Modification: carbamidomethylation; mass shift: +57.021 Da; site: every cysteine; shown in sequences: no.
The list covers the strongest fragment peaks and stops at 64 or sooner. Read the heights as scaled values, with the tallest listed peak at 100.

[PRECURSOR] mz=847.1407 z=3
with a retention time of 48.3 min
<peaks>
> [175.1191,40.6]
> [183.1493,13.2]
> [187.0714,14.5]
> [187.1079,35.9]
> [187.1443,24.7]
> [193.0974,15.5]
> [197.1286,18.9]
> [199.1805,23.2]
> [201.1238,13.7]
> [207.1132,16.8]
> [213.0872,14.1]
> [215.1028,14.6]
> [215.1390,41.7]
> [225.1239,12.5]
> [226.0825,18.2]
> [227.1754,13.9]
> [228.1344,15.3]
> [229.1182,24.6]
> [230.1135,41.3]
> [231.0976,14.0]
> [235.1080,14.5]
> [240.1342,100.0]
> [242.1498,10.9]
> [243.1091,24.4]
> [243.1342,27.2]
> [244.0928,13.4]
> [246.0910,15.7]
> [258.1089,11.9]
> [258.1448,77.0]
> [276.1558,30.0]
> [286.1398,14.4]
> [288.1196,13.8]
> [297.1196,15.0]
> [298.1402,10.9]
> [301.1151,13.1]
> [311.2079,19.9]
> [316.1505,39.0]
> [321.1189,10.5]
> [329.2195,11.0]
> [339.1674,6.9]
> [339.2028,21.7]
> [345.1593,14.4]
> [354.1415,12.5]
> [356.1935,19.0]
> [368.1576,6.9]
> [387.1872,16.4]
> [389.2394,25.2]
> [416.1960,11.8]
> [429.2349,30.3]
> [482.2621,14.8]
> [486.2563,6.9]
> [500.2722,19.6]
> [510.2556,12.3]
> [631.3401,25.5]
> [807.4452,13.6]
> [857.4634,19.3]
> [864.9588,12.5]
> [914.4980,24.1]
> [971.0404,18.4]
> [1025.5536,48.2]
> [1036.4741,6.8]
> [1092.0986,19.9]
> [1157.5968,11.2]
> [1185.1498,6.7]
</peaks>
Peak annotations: 240.1342 is b3-18, 258.1448 is b3, 316.1505 is SVE internal, 429.2349 is SVEI internal, 276.1558 is y2, 631.3401 is y5, 389.2394 is y3, 914.4980 is y16^2, 339.2028 is b4-18, 1092.0986 is y19^2, 500.2722 is y4-17, 356.1935 is INQ internal, 971.0404 is y17^2, 387.1872 is ASVE internal, 807.4452 is y14^2, 864.9588 is y15^2, 298.1402 is SVE-18 internal, 486.2563 is b5, 1185.1498 is y21^2
Proposed peptides:
#1 VASVEIIVDSDRPISTLINQIEK, confident, 99%
Molecular formula: C111H191N29O38; Calculated mass: 2538.3905 Da; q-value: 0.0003; Measured neutral mass: 2538.400 Da; Order taken from the database: V1-A2, S10-I18, N19-Q20, E22-K23

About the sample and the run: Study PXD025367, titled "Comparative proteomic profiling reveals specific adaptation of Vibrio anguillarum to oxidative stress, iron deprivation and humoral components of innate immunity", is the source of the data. Biological source: Vibrio anguillarum. Enzyme: trypsin. MS2 spectra: HCD, acquired on Q Exactive.